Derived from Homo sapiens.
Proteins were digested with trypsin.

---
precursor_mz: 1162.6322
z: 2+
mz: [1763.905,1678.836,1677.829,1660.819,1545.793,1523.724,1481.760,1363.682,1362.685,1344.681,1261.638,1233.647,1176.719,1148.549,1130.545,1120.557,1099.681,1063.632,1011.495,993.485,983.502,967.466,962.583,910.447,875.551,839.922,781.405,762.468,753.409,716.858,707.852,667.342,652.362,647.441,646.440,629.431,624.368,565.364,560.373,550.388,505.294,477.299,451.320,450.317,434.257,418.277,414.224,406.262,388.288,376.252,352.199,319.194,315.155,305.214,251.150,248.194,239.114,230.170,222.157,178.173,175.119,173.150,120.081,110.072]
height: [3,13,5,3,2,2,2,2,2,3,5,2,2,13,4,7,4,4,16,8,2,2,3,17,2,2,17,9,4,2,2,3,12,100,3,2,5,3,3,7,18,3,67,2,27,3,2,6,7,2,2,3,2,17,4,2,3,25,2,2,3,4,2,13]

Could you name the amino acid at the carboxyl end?
Lysine, written K.

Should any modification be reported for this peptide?
Yes, the peptide bears a TMTpro tag on the N-terminus and a TMTpro tag on K15.

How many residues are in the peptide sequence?
A total of 15 residues.

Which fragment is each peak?
y1 451.320
y2 550.388
y3 647.441
y4 762.468
y5 875.551
y6 962.583
y7 1063.632
y8 1176.719
b1 434.257
b2 505.294
b3 652.362
b4 781.405
b5 910.447
b6 1011.495
b7 1148.549
b8 1261.638
b9 1362.685
b12 1677.829
y3-H2O 629.431
b6-H2O 993.485
b7-H2O 1130.545
b9-H2O 1344.681
a1 406.262
a2 477.299
a3 624.368
a4 753.409
a6 983.502
a7 1120.557
a8 1233.647
int. TH 239.114
int. HL 251.150
int. THL 352.199
imm(H) 110.072
imm(F) 120.081
intact tag 305.214
b9 iso1 1363.682

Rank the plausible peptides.
(+304.21)-EAFEETHLTSLDPVK(+304.21)
Assignment confidence: 99%

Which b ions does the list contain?
b1, b2, b3, b4, b5, b6, b7, b8, b9 and b12.

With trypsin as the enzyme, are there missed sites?
Missed cleavages: none.